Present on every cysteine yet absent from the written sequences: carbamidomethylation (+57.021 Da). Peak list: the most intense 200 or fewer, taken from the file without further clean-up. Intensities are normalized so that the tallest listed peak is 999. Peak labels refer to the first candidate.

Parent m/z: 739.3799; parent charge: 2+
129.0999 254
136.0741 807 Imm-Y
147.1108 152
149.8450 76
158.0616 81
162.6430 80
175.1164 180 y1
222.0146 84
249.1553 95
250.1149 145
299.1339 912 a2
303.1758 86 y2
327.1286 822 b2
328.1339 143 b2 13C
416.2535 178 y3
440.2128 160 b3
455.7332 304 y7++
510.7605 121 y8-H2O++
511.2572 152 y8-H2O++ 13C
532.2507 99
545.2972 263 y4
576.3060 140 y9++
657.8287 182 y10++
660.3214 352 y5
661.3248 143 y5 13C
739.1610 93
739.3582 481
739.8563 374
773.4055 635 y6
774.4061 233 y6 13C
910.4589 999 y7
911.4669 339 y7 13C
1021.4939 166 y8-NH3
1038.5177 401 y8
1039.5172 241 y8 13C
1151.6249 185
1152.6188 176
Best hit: YYLQHLDELQR
Reliability: fairly high, 90%
Other contenders: none in contention
Modifications: none; Monoisotopic mass: 1476.7361 Da; Precursor error: +6.2 ppm; Bonds covered: 10 of 10; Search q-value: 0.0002; Precursor neutral mass: 1476.745 Da

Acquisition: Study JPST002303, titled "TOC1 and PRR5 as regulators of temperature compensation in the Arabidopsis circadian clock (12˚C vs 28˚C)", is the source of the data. Sampled organism(s): Arabidopsis thaliana. Proteolysis: trypsin. Spectra were recorded on Orbitrap Exploris 480 using HCD fragmentation.